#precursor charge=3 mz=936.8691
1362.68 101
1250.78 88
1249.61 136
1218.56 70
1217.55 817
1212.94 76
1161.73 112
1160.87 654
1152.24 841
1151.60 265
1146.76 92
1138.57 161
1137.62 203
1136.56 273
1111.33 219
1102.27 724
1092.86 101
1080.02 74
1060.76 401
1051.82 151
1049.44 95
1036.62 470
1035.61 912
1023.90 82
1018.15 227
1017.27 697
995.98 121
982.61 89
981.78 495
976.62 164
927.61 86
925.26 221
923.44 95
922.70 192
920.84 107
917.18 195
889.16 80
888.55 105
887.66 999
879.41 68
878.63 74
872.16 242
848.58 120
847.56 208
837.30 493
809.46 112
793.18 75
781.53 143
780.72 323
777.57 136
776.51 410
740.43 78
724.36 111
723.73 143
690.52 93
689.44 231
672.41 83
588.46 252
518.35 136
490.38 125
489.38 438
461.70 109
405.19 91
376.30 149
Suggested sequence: (tmt)-EVTLHLLPGEQLLC(cam)EASTVLK(tmt)
Reliability: 99%
Chemical formula: C120[13C]8H216N28[15N]2O37S; Precursor error: -0.6 ppm; Matched intensity: 75%; Backbone bonds with an ion: 14 of 20; Precursor neutral mass: 2807.585 Da
Fragment annotation: 376.30 -> y1, 489.38 -> y2, 588.46 -> y3, 689.44 -> y4, 776.51 -> y5, 847.56 -> y6, 976.62 -> y7, 1136.56 -> y8, 1249.61 -> y9, 1362.68 -> y10, 887.66 -> y14^2, 672.41 -> b4, 809.46 -> b5, 405.19 -> b5^2, 922.70 -> b6, 461.70 -> b6^2, 1035.61 -> b7, 518.35 -> b7^2, 780.72 -> b12^2, 837.30 -> b13^2, 917.18 -> b14^2, 981.78 -> b15^2, 1017.27 -> b16^2, 1060.76 -> b17^2, 1111.33 -> b18^2, 1160.87 -> b19^2, 1217.55 -> b20^2, 878.63 -> y14-H2O^2, 1102.27 -> b18-H2O^2, 1151.60 -> b19-H2O^2, 490.38 -> y2 13C, 690.52 -> y4 13C, 777.57 -> y5 13C, 848.58 -> y6 13C, 1036.62 -> b7 13C, 1137.62 -> y8 13C, 1250.78 -> y9 13C

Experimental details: The specimen is from Homo sapiens. The sample: fraction: 17. The digesting enzyme was trypsin. How were the spectra acquired? On Orbitrap Fusion Lumos, using CID. MS2 resolution: low (0.5 m/z tolerance).